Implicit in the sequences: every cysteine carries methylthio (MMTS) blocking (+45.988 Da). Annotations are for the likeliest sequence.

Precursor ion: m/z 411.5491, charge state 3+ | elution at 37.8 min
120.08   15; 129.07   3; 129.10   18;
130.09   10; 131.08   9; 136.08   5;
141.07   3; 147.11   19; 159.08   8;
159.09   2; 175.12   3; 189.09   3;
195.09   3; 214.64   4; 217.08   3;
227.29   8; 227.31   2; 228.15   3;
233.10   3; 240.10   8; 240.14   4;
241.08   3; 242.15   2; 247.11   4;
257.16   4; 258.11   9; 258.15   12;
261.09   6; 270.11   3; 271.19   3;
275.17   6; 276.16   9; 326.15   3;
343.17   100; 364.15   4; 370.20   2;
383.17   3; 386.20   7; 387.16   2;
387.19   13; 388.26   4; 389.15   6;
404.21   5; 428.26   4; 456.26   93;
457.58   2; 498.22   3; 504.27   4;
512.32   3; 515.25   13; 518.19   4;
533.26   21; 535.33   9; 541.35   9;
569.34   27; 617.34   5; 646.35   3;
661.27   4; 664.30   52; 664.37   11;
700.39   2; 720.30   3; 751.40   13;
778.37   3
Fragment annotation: y1-H2O at 129.10; y1-NH3 at 130.09; y1 at 147.11; b2 at 228.15; int(ME-CO) at 233.10; int(EQ-H2O) at 240.10; int(EQ) at 258.11; y2-H2O at 258.15; int(ME) at 261.09; y2 at 276.16; b3-NH3 at 326.15; b3 at 343.17; y3-H2O at 386.20; y3-NH3 at 387.19; int(MEQ) at 389.15; y3 at 404.21; a4 at 428.26; b4 at 456.26; y4-H2O at 515.25; int(MEQE) at 518.19; y4 at 533.26; a5 at 541.35; b5 at 569.34; y5 at 664.30; b6 at 700.39
Putative peptide: RADIIMEQEK (99%)
Modified residues: none
Monoisotopic mass: 1231.6231 Da
Explained intensity: 72%
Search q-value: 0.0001
Order not fixed by the main ion series: R1-A2

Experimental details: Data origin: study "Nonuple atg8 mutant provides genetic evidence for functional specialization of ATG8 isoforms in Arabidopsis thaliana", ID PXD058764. The sample originates from Arabidopsis thaliana. The proteins underwent trypsin digestion. Spectra from Orbitrap Exploris 480, fragmentation method HCD.